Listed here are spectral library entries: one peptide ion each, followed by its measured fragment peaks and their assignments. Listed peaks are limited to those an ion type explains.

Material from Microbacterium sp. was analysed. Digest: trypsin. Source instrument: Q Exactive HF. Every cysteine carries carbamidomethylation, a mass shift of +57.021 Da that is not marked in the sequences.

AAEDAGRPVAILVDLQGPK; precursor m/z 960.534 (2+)
143.081 = 2 (b2)
147.113 = 11 (y1)
155.082 = 8 (internal GP)
201.123 = 4 (internal DL-CO)
226.156 = 13 (y2-H2O)
229.119 = 9 (internal DL)
242.150 = 3 (internal LQ)
244.166 = 50 (y2)
283.177 = 4 (y3-H2O)
301.187 = 100 (y3)
328.188 = 4 (internal LVD)
387.151 = 4 (b4)
411.235 = 10 (y4-H2O)
412.220 = 16 (y4-NH3)
429.246 = 20 (y4)
458.189 = 3 (b5)
542.331 = 59 (y5)
654.288 = 3 (b7-NH3)
657.360 = 14 (y6)
671.310 = 19 (b7)
756.421 = 7 (y7)
767.462 = 11 (y15(2+))
867.443 = 2 (b9)
869.519 = 10 (y8)
938.478 = 8 (b10)
982.600 = 3 (y9)
1051.555 = 20 (b11)
1053.632 = 3 (y10)
1164.642 = 11 (b12)
1235.719 = 9 (a13)
1249.751 = 28 (y12)
1263.713 = 15 (b13)
1378.736 = 80 (b14)
1491.827 = 17 (b15)
1619.880 = 45 (b16)
1648.930 = 3 (y16)
1676.900 = 32 (b17)
Confidence: 99%

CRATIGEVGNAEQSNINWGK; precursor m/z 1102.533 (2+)
159.092 = 23 (imm W)
204.134 = 86 (y2)
301.128 = 18 (internal NW)
390.215 = 96 (y3)
504.257 = 100 (y4)
602.312 = 24 (b5)
659.329 = 17 (b6)
788.375 = 47 (b7)
887.440 = 54 (b8)
946.475 = 15 (y8)
1129.542 = 24 (b11)
1258.582 = 45 (b12)
1317.623 = 21 (y12)
1386.637 = 20 (b13)
1672.797 = 50 (a16)
1700.781 = 54 (b16)
1814.839 = 69 (b17)
Confidence: 99%